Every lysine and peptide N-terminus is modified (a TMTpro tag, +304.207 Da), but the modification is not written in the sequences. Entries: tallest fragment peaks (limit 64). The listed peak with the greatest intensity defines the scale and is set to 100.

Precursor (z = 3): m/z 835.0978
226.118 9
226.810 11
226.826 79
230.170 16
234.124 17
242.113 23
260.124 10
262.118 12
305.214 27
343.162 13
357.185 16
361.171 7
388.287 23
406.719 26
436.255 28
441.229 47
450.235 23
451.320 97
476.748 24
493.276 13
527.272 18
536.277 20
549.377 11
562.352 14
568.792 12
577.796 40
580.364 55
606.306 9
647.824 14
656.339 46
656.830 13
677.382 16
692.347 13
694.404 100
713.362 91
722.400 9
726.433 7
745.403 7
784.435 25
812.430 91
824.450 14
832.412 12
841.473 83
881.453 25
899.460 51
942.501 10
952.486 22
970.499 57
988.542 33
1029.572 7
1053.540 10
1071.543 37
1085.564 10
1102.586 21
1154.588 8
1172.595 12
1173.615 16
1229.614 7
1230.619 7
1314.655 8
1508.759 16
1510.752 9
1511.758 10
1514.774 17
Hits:
1. MGYGVSATTGTANFFNEK 0.99
Formula: C99[13C]14H173N23[15N]4O34S; Calculated mass: 2502.2710 Da; Precursor error: +0.2 ppm; Intensity explained: 68%; Precursor neutral mass: 2502.272 Da; Stretches of unproven order: none
Fragment ions: {"y3": 694.404, "y1": 451.320, "b5": 812.430, "b4": 713.362, "y4": 841.473, "b7": 970.499, "y2": 580.364, "b6": 899.460, "b3": 656.339, "b8": 1071.543, "y5": 988.542, "b1": 436.255, "whole tag": 305.214, "b6-H2O": 881.453, "a5": 784.435, "internal SAT-H2O": 242.113, "b7-H2O": 952.486, "y6": 1102.586, "internal NF-CO": 234.124, "y7": 1173.615, "y3-NH3": 677.382, "y4-NH3": 824.450, "y2-H2O": 562.352, "b2": 493.276, "internal NF": 262.118, "b9": 1172.595, "b8-H2O": 1053.540, "y6-NH3": 1085.564, "a7": 942.501, "internal SAT": 260.124, "b9-H2O": 1154.588, "y9-NH3": 1314.655, "b10 isotope": 1230.619, "b10": 1229.614, "internal SATT": 361.171}

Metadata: Origin (species): Bdellovibrio bacteriovorus HD100. Conditions of this sample: strain: HD100 and K-12 MG1655; material: cell pellet; genotype: wild type; medium: Ca/HEPES buffer. Enzymatic digestion was performed using trypsin. Instrument used: Orbitrap Fusion Lumos.